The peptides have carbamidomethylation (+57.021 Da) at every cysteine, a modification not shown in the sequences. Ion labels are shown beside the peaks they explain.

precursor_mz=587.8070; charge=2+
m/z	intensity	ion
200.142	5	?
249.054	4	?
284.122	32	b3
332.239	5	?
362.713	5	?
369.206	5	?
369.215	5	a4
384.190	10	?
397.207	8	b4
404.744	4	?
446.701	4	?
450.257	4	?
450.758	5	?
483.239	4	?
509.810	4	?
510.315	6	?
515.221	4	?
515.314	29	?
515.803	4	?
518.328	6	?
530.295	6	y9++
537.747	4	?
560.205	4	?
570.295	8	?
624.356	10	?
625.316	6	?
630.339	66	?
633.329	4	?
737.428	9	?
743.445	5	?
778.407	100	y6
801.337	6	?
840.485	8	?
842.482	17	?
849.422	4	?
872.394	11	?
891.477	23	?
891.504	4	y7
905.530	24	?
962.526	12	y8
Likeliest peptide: DPAIFDEVLR
How sure: 90%
Modified residues: none
Elemental formula: C53H83N13O17
Calculated monoisotopic mass: 1173.6030 Da
Precursor error: -3.0 ppm
Cleavages seen: 4 of 9
Neutral mass: 1173.599 Da

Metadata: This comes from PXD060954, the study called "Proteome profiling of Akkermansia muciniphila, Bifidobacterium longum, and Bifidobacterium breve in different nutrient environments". Organism of origin: Akkermansia muciniphila ATCC BAA-835. The study asks how glycans shape growth and protein expression of Akkermansia muciniphila, Bifidobacterium breve and Bifidobacterium longum in monoculture and pairwise co-culture. Cultures were grown anaerobically for 24 h in BHI base medium alone or with glucose + N-acetylglucosamine, mucin or arabinoxylan, with three biological replicates each, and analysed by label-free proteomics. Conditions of this sample: strain: ATCC BAA-835; treatment: monoculture; medium: BHI base medium; material: cell pellet; time: 24 h. Protease for the digest: trypsin. Data acquired on timsTOF Pro.